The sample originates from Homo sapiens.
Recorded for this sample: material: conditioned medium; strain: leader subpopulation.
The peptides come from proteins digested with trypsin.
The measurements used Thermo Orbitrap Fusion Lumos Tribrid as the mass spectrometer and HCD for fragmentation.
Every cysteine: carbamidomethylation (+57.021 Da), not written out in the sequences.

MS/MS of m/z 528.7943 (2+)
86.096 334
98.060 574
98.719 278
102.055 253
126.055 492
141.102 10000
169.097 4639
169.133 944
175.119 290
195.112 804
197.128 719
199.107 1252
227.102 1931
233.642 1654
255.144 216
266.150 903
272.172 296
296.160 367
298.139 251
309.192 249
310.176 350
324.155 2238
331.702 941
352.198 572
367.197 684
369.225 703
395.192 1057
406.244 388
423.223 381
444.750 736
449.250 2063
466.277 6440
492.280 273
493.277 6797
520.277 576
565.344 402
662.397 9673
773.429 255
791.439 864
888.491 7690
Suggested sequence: APPEPVPPPR
Probability: 99%
Other contenders: nothing close
PTMs: none
Elemental formula: C49H77N13O13
Error: -2.2 ppm
Intensity explained: 93%
Backbone bonds with an ion: 9 of 9
Protein match: Neurosecretory protein VGF (VGF, O15240)
Specificity: one end was not made by the enzyme
Fragment ions:
immonium E	102.06
a2	141.10
b2	169.10
int PV-CO	169.13
y1	175.12
int PP	195.11
int PV	197.13
int PE-CO	199.11
int PE	227.10
y2-NH3	255.14
b3	266.15
y2	272.17
int PPE	324.16
y6++	331.70
y3-NH3	352.20
a4	367.20
y3	369.23
b4	395.19
int PEPV	423.22
y8++	444.75
y4-NH3	449.25
y4	466.28
y9++	493.28
precursor-NH3++	520.28
y5	565.34
y6	662.40
y7-H2O	773.43
y7	791.44
y8	888.49